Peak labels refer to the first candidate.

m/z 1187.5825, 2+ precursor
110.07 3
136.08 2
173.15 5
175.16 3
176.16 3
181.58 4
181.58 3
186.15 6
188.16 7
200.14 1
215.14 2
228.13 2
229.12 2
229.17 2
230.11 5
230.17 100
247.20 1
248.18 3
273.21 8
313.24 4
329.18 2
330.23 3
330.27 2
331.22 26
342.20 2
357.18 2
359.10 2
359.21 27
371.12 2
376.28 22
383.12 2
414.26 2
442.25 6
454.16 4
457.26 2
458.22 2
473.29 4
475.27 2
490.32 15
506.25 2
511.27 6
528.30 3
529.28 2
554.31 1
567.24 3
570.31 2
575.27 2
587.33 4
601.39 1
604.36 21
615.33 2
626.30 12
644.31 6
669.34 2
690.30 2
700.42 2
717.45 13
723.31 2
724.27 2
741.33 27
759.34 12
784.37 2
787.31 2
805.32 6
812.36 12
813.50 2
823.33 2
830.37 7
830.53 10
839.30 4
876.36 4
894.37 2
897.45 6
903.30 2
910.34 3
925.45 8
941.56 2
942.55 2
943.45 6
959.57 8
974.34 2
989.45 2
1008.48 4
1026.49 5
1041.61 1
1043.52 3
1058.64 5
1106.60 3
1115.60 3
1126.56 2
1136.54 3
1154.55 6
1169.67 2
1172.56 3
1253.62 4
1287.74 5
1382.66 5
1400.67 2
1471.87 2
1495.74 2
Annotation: 376.28 is y1 +K(+229.16); 490.32 is y2 +N; 604.36 is y3 +N; 717.45 is y4 +L; 830.53 is y5 +L; 959.57 is y6 +E; 1058.64 is y7 +V; 1287.74 is y9 +TQ; 1471.87 is y11 +AI; 1008.48 is y15^2+; 359.21 is b1 +(+229.16)-E; 506.25 is b2 +M(+15.99); 903.30 is b5 +S(+79.97)DD; 974.34 is b6 +A; 473.29 is y2-NH3; 587.33 is y3-NH3; 700.42 is y4-NH3; 813.50 is y5-NH3; 941.56 is y6-H2O; 942.55 is y6-NH3; 1041.61 is y7-NH3; 1169.67 is y8-NH3; 442.25 is b2-CH4SO; 575.27 is b3-H3PO4; 690.30 is b4-H3PO4; 724.27 is b4-CH4SO; 805.32 is b5-H3PO4; 839.30 is b5-CH4SO; 876.36 is b6-H3PO4; 910.34 is b6-CH4SO; 989.45 is b7-H3PO4; 331.22 is a1; 329.18 is internal-TQV; 342.20 is internal-VEL; 357.18 is internal-QVE; 458.22 is internal-TQVE; 230.17 is intact tag
Leading candidate: (+229.16)-EM(+15.99)S(+79.97)DDAITQVELLNNK(+229.16)
Est. probability: 0.99
Runners-up: none found
Mods: a TMT 6/10/11-plex tag on the N-terminus, oxidation on M2, phosphorylation on S3 and a TMT 6/10/11-plex tag on K16
Chemical formula: C91[13C]8H167N22[15N]2O38PS
Bond coverage: 12 of 15
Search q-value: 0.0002
Protein: Zinc finger protein, putative (PF3D7_1458600, Q8IKP5)
Taxon: Plasmodium falciparum
Neutral mass: 2373.150 Da

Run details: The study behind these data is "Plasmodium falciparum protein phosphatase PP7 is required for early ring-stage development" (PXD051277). The sample comes from Plasmodium falciparum 3D7. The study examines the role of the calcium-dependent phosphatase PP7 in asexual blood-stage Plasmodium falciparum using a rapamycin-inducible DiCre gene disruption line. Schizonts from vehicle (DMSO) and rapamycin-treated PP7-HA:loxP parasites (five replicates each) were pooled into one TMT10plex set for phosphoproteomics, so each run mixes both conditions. Experimental condition: strain: 3D7 DiCre PP7-HA:loxP; material: schizonts (saponin-lysed parasite pellet); medium: RPMI 1640 with Albumax II in human erythrocytes; extract: SMOAC phosphopeptide enrichment, basic reversed-phase fractionation; tmt channels: vehicle (DMSO) vs rapamycin-induced PP7 disruption, 5 each; fraction: fraction 4. Proteolytic enzyme: trypsin. Data were collected with HCD fragmentation on Orbitrap Eclipse.